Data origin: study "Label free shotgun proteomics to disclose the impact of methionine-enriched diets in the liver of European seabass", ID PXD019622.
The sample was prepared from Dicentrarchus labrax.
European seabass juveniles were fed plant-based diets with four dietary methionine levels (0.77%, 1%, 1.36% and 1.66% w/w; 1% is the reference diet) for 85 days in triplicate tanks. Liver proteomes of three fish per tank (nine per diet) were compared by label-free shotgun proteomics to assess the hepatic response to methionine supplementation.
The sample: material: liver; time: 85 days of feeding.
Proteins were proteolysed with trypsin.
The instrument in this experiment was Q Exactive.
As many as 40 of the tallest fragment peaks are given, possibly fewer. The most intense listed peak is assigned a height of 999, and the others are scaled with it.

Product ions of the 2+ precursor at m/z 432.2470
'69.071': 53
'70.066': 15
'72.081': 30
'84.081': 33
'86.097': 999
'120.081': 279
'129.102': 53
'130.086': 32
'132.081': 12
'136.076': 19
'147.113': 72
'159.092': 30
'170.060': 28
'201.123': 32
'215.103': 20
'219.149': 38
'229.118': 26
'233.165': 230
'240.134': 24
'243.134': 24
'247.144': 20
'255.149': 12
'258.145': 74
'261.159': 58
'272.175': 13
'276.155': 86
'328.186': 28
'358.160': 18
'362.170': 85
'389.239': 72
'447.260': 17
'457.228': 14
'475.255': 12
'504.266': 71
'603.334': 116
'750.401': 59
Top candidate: IFVDIEK
Confidence: 99%
Other possibilities: -
Molecular formula: C41H66N8O12 | Monoisotopic mass: 862.4800 Da | Cleavages seen: 6 of 6 | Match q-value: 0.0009 | Protein's organism: Dicentrarchus labrax | Observed mass: 862.479 Da
Fragment annotation: 72.081 (V immonium) | 84.081 (K-NH3 immonium) | 86.097 (L/I immonium) | 120.081 (F immonium) | 129.102 (y1-H2O+) | 130.086 (y1-NH3+) | 147.113 (y1+) | 201.123 (int(DI-CO)) | 215.103 (int(VD)) | 219.149 (int(FV-CO)) | 229.118 (int(DI)) | 233.165 (a2+) | 243.134 (int(IE)) | 247.144 (int(FV)) | 258.145 (y2-H2O+) | 261.159 (b2+) | 276.155 (y2+) | 328.186 (int(VDI)) | 358.160 (int(DIE)) | 362.170 (int(FVD)) | 389.239 (y3+) | 447.260 (a4+) | 457.228 (int(VDIE)) | 475.255 (b4+) | 504.266 (y4+) | 603.334 (y5+) | 750.401 (y6+)